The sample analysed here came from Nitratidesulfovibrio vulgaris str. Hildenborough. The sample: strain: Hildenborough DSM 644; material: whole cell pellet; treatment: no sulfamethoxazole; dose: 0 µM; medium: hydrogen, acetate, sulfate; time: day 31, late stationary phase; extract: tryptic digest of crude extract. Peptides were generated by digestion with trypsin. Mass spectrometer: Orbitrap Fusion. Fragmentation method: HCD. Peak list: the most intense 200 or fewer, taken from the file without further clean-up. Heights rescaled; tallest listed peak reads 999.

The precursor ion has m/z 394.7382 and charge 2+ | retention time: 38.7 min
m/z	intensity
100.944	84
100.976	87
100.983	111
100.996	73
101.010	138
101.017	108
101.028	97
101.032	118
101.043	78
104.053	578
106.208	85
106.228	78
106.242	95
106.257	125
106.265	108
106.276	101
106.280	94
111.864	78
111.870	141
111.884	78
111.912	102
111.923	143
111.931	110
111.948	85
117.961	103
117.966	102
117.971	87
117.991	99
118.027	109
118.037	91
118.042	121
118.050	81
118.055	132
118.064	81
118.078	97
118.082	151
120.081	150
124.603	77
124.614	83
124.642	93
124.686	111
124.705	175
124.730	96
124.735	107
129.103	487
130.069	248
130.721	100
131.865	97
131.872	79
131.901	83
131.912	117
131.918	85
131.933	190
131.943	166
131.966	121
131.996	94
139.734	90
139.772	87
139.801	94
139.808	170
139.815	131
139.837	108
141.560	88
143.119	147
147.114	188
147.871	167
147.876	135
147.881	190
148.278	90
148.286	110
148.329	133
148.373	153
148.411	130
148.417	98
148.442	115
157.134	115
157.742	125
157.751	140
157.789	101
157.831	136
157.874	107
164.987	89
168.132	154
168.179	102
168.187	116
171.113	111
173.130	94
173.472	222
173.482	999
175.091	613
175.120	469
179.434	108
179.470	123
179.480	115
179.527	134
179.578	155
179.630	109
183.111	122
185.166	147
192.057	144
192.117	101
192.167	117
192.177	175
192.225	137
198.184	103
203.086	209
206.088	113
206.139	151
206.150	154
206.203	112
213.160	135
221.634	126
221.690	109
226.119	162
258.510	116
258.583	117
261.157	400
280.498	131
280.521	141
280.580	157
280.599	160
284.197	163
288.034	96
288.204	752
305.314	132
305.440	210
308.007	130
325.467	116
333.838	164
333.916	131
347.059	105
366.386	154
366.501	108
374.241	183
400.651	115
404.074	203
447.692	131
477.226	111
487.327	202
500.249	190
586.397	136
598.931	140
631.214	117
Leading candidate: MAVLLNK
P(correct): 90%
Elemental formula: C35H65N9O9S; Monoisotopic mass: 787.4626 Da; Precursor error: -0.9 ppm; Matched intensity: 14%; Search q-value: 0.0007; Protein: Iron-sulfur cluster-binding/ATPase domain protein (DVU_2103, Q72A94); Protein positions: 216-222; Protein's organism: Nitratidesulfovibrio vulgaris; Order taken from the database: M1-A2
Assignments:
147.114 → y1
261.157 → y2
374.241 → y3
487.327 → y4
586.397 → y5
203.086 → b2
129.103 → y1-H2O
175.091 → a2
104.053 → imm M